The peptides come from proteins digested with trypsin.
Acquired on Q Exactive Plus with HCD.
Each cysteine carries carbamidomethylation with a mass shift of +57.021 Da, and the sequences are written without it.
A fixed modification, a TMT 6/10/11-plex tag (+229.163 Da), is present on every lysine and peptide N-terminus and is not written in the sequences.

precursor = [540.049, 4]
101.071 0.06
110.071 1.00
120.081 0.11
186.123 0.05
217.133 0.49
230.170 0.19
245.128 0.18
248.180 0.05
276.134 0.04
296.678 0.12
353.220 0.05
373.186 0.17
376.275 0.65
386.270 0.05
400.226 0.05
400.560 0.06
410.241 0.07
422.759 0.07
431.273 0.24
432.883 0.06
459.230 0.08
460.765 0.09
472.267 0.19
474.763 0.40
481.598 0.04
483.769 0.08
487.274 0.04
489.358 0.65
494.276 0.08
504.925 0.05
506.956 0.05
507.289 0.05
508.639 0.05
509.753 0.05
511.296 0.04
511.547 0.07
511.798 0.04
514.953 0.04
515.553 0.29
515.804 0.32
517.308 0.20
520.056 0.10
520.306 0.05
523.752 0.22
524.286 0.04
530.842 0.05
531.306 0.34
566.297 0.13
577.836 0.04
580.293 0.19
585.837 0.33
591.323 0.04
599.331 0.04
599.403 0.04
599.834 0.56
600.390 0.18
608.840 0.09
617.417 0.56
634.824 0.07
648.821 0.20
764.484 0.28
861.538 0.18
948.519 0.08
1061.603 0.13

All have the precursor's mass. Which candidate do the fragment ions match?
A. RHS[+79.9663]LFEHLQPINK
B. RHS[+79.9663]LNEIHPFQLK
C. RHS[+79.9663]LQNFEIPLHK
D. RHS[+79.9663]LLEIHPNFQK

Result: B, RHS[+79.9663]LNEIHPFQLK. In terms of matched b and y ions, the counts are 2 for A, 12 for B, 2 for C and 2 for D.

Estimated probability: 99%
Identified fragments:
101.071  imm(Q)
110.071  imm(H)
120.081  imm(F)
217.133  PF-CO internal
230.170  intact tag
245.128  PF internal
276.134  FQ internal
296.678  b3-H3PO4++
353.220  b4-H3PO4++
373.186  PFQ internal
376.275  y1+
386.270  b1+
410.241  b5-H3PO4++
422.759  y5-NH3++
431.273  y5++
432.883  b8+++
459.230  b5++
474.763  b6-H3PO4++
489.358  y2+
515.553  parent-H3PO4++++
515.804  parent-H3PO4++++ M+1
523.752  b6++
531.306  b7-H3PO4++
580.293  b7++
599.403  y3-H2O+
599.834  b8-H3PO4++
600.390  y3-NH3+
617.417  y3+
648.821  b8++
764.484  y4+
861.538  y5+
948.519  b6-H3PO4+
1061.603  b7-H3PO4+